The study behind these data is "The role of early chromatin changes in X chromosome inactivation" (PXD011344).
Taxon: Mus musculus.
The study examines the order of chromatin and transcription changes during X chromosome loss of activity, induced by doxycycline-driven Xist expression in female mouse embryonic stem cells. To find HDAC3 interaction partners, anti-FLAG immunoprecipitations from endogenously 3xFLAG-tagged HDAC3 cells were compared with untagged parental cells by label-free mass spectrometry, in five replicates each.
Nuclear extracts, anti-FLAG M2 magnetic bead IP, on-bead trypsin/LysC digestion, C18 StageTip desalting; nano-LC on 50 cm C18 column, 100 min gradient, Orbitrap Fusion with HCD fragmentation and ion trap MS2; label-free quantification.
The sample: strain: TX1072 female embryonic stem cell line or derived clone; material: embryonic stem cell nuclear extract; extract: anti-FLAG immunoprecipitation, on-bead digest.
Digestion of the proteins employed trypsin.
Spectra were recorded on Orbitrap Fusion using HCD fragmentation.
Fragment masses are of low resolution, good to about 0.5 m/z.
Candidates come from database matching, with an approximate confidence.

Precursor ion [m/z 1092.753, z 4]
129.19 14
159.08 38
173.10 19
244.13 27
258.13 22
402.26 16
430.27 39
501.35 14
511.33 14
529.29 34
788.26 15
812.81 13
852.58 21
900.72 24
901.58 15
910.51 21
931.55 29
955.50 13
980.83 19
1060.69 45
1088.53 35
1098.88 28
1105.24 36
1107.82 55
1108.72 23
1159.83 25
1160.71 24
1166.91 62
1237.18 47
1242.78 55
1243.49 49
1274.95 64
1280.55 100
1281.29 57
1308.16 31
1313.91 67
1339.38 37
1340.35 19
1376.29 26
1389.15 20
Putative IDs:
- TAAWVLNNGQYEEDVEETEQNQDEAKHAEKYEQEITK isolated at M+1 (70%)
Neutral mass: 4366.983 Da (M+1 peak)
Identified fragments: 129.19 = y1-H2O, 159.08 = imm. W, 173.10 = b2, 244.13 = b3, 402.26 = a4, 430.27 = b4, 501.35 = a5, 511.33 = b5-H2O, 529.29 = b5, 788.26 = y13²⁺, 852.58 = y14²⁺ or b8-H2O, 910.51 = y7, 1105.24 = y27³⁺, 1159.83 = y19²⁺, 1166.91 = y29³⁺, 1242.78 = y31³⁺, 1274.95 = y21²⁺ or b22²⁺, 1280.55 = y32³⁺, 1339.38 = y22²⁺, 1389.15 = y23²⁺